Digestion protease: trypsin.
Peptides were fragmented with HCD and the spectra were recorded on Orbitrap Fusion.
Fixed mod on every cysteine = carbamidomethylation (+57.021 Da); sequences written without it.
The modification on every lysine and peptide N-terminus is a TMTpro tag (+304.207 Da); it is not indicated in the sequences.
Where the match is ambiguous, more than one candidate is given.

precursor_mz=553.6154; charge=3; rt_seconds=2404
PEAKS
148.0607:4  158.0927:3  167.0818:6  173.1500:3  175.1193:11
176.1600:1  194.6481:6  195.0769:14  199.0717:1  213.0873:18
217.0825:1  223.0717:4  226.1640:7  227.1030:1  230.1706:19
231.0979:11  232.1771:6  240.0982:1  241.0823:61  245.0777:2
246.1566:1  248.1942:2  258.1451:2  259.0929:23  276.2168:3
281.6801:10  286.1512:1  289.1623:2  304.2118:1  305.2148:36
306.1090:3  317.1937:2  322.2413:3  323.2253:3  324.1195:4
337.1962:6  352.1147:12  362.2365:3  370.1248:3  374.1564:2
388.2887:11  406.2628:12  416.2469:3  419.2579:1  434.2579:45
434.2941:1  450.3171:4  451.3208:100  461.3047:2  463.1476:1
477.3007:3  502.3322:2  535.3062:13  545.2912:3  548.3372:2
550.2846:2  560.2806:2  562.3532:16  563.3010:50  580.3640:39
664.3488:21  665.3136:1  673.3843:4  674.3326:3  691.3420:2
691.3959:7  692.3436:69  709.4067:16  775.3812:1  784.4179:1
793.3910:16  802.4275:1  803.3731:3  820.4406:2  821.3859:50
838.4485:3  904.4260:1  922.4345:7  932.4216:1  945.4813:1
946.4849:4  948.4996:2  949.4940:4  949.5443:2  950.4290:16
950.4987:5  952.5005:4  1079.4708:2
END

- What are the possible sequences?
  EEEEEEEK
Assignment confidence: 99%

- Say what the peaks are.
  - y1, 451.3208
- b3, 692.3436
- internal-EE-H2O, 241.0823
- b2, 563.3010
- b4, 821.3859
- b1, 434.2579
- y2, 580.3640
- intact tag, 305.2148
- internal-EE, 259.0929
- a3, 664.3488
- b5, 950.4290
- y2-H2O, 562.3532
- a4, 793.3910
- y3, 709.4067
- a2, 535.3062
- a1, 406.2628
- internal-EE-CO, 231.0979
- y2-H2O²⁺, 281.6801
- y3-H2O, 691.3959
- y1²⁺, 226.1640
- a5, 922.4345
- b4-H2O, 803.3731
- y4, 838.4485
- b3-H2O, 674.3326
- b2-H2O, 545.2912
- y4-H2O, 820.4406
- b6, 1079.4708
- b5-H2O, 932.4216
- y1-NH3, 434.2941

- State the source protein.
  Non-muscle caldesmon (Cald1, Q62736), residues 183 to 190; it is shared, with other genes numbering 41.

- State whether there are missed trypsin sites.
  It has none.

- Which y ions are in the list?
  y1, y2, y3 and y4.

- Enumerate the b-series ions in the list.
  b1, b2, b3, b4, b5 and b6.